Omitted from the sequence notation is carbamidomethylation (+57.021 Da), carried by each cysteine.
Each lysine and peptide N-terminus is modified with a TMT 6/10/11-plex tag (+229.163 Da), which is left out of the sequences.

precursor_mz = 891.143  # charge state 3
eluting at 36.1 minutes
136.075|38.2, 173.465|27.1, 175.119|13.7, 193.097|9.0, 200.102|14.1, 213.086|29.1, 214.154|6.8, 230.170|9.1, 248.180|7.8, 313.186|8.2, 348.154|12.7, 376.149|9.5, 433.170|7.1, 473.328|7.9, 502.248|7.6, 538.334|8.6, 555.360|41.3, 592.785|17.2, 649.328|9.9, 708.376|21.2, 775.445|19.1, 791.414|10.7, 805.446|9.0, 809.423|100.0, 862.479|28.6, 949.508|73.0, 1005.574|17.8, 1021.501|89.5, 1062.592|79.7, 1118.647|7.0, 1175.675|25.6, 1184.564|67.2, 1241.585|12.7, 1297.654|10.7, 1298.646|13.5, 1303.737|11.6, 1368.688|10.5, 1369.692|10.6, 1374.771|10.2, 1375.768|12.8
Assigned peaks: nothing assigned
Best candidate: none found

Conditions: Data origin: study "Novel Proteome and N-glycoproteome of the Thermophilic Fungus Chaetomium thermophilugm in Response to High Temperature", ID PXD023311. Organism of origin: Thermochaetoides thermophila. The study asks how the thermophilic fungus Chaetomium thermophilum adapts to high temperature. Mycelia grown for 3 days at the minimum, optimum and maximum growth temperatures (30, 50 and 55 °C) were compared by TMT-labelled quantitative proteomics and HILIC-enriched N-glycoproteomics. Recorded for this sample: strain: CGMCC 3.17990; material: mycelium; medium: CCM medium; time: 3 days growth; temperature: 30, 50 and 55 °C mixed in one TMT set; fraction: 4. The digestion used trypsin. For these measurements the instrument was Q Exactive Plus and fragmentation was done by HCD.